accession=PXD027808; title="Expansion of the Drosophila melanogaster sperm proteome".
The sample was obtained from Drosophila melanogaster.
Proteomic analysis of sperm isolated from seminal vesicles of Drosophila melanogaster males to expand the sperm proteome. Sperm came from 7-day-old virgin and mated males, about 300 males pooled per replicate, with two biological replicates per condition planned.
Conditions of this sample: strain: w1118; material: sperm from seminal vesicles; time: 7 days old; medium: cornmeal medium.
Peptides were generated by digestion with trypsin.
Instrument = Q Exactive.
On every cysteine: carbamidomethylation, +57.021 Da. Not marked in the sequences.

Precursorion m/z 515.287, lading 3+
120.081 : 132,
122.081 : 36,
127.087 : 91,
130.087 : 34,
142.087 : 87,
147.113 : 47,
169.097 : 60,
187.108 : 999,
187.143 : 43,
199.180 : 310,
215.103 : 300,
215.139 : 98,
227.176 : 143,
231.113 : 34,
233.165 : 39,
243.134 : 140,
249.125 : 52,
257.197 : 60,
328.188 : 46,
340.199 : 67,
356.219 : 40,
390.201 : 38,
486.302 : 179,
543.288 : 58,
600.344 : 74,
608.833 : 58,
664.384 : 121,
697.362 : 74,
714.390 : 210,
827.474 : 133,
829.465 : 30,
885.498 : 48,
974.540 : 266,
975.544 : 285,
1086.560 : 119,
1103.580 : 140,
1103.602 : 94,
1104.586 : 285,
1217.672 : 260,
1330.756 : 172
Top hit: DVIIEFLNNPNKK 0.99
Matched intensity: 74% | Cleavages seen: 9 of 12 | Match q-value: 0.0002 | Protein match: Male fertility factor kl5 (kl-5, Q5LJN5) | Residues: 44-56 | Organism: Drosophila melanogaster
Ion assignments:
120.081 : 132 = imm F,
122.081 : 36 = n/a,
127.087 : 91 = n/a,
130.087 : 34 = y1-NH3,
142.087 : 87 = n/a,
147.113 : 47 = y1,
169.097 : 60 = n/a,
187.108 : 999 = a2,
187.143 : 43 = n/a,
199.180 : 310 = internal II-CO,
215.103 : 300 = b2,
215.139 : 98 = internal IE-CO,
227.176 : 143 = internal II,
231.113 : 34 = n/a,
233.165 : 39 = n/a,
243.134 : 140 = internal IE,
249.125 : 52 = n/a,
257.197 : 60 = y2-H2O,
328.188 : 46 = b3,
340.199 : 67 = internal PNK,
356.219 : 40 = internal IIE,
390.201 : 38 = internal IEF,
486.302 : 179 = y4,
543.288 : 58 = y9-H2O 2+,
600.344 : 74 = y5,
608.833 : 58 = y10 2+,
664.384 : 121 = n/a,
697.362 : 74 = y6-NH3,
714.390 : 210 = y6,
827.474 : 133 = y7,
829.465 : 30 = n/a,
885.498 : 48 = n/a,
974.540 : 266 = y8,
975.544 : 285 = y8 13C,
1086.560 : 119 = y9-NH3,
1103.580 : 140 = y9,
1103.602 : 94 = n/a,
1104.586 : 285 = n/a,
1217.672 : 260 = n/a,
1330.756 : 172 = n/a